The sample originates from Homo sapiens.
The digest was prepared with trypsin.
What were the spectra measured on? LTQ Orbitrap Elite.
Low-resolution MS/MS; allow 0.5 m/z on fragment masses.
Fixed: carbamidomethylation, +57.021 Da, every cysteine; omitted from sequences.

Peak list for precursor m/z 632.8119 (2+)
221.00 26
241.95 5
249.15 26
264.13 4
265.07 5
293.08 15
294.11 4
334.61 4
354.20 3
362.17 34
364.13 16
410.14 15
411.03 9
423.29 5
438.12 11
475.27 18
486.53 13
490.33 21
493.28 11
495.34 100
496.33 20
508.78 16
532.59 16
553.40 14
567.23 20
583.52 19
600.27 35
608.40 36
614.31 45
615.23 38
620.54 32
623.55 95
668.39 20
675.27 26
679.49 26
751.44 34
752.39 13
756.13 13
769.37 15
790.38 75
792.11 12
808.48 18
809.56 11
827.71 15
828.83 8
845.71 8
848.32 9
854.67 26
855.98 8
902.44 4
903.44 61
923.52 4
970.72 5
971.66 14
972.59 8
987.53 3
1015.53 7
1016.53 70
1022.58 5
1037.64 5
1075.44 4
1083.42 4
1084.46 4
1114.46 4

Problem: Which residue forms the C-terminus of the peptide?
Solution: Arginine [R].

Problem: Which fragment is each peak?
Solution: b2 = 249.15, y2-NH3 = 293.08, b3 = 362.17, b4 = 475.27, y8²⁺ = 508.78, parent-H2O²⁺ = 623.55, y5 = 675.27, y6 = 790.38, y7 = 903.44, y8 = 1016.53, b9 = 1084.46

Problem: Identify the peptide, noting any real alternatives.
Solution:
1) TFLLDSDYER(+6) | 99%